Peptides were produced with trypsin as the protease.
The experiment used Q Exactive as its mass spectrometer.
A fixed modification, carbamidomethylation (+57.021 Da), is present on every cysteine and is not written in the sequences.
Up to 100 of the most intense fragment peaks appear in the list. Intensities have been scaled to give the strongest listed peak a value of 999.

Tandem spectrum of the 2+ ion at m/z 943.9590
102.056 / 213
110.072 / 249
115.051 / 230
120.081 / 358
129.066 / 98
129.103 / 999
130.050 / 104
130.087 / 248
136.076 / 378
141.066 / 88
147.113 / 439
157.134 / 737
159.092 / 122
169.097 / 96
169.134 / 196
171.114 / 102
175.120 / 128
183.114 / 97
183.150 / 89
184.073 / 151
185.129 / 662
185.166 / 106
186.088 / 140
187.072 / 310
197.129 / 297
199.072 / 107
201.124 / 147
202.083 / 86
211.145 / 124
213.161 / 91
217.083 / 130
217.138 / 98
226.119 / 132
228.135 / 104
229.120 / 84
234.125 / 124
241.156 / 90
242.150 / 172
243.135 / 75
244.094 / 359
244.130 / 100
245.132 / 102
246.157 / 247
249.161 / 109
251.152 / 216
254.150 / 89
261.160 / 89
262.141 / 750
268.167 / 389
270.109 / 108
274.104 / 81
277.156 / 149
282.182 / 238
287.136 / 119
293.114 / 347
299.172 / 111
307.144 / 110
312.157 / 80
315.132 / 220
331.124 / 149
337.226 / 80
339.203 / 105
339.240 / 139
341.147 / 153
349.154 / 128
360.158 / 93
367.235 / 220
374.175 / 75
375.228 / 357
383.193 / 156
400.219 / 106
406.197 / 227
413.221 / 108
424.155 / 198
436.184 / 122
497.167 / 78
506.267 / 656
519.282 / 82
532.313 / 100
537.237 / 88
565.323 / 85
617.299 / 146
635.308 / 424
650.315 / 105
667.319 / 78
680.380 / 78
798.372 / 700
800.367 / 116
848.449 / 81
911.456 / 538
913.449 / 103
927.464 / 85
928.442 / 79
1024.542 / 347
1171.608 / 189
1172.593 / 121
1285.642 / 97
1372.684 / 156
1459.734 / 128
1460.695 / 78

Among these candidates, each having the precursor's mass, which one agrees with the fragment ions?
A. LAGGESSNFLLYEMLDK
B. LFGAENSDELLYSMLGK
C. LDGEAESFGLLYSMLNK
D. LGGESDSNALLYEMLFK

A fits best. Matched b and y ions stand at 14 for A, 2 for B, 3 for C and 3 for D.

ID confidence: 0.99
Peak identities:
| m/z | ion |
|---|---|
| 102.056 | imm E |
| 120.081 | imm F |
| 129.103 | y1-H2O |
| 130.087 | y1-NH3 |
| 136.076 | imm Y |
| 147.113 | y1 |
| 157.134 | a2 |
| 185.129 | b2 |
| 186.088 | internal AGG |
| 242.150 | b3 |
| 244.094 | internal GGE |
| 244.130 | y2-H2O |
| 262.141 | y2 |
| 274.104 | internal GES |
| 299.172 | b4 |
| 315.132 | internal AGGE |
| 331.124 | internal GGES |
| 349.154 | internal SNF |
| 360.158 | internal MLD |
| 374.175 | internal EML |
| 375.228 | y3 |
| 406.197 | internal LYE |
| 424.155 | internal YEM |
| 436.184 | internal SSNF |
| 506.267 | y4 |
| 519.282 | internal LLYE |
| 537.237 | internal LYEM |
| 617.299 | y5-H2O |
| 635.308 | y5 |
| 798.372 | y6 |
| 911.456 | y7 |
| 1024.542 | y8 |
| 1171.608 | y9 |
| 1285.642 | y10 |
| 1372.684 | y11 |